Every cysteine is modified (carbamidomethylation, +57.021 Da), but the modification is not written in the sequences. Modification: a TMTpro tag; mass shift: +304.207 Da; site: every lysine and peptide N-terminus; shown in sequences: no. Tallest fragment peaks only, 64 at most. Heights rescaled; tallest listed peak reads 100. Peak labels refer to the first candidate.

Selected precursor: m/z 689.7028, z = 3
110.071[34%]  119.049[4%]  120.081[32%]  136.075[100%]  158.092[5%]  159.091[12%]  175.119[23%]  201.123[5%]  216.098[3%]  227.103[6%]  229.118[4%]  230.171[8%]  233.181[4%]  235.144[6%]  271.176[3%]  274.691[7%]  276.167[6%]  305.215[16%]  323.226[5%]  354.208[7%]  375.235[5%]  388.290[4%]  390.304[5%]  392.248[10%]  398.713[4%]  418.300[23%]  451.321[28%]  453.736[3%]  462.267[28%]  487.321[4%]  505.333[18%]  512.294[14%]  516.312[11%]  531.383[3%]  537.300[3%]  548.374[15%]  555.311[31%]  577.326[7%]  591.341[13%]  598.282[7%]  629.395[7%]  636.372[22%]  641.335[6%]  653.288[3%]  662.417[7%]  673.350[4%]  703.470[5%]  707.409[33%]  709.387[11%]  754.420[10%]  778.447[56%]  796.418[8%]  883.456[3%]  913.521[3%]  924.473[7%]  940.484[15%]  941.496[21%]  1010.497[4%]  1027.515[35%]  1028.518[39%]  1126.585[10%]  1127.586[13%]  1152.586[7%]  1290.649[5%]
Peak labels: 175.119 (y1 +R) | 276.167 (y2 +T) | 375.235 (y3 +V) | 512.294 (y4 +H) | 641.335 (y5 +E) | 754.420 (y6 +L) | 883.456 (y7 +E) | 940.484 (y8 +G) | 1027.515 (y9 +S) | 1126.585 (y10 +V) | 418.300 (b1 +I) | 505.333 (b2 +S) | 636.372 (b3 +M) | 707.409 (b4 +A) | 778.447 (b5 +A) | 158.092 (y1-NH3) | 1010.497 (y9-NH3) | 487.321 (b2-H2O) | 390.304 (a1) | 201.123 (int. VT) | 110.071 (H immonium) | 136.075 (Y immonium) | 305.215 (tag ion) | 1028.518 (y9 isotope) | 1127.586 (y10 isotope)
Proposed sequence: ISMAAYVSGELEHVTR
Reliability: very strong, 99%
Alternatives: nothing close
Calculated monoisotopic mass: 2066.0791 Da; Mass error: +3.6 ppm; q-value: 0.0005; From protein: ATP-dependent 6-phosphofructokinase, liver type (PFKL, P17858); Location: 756-771; Observed mass: 2066.087 Da

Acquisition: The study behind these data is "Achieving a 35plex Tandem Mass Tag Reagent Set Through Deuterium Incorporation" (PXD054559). Species: Homo sapiens. Experimental condition: material: cells. Proteolysis: trypsin. Fragmentation technique: HCD.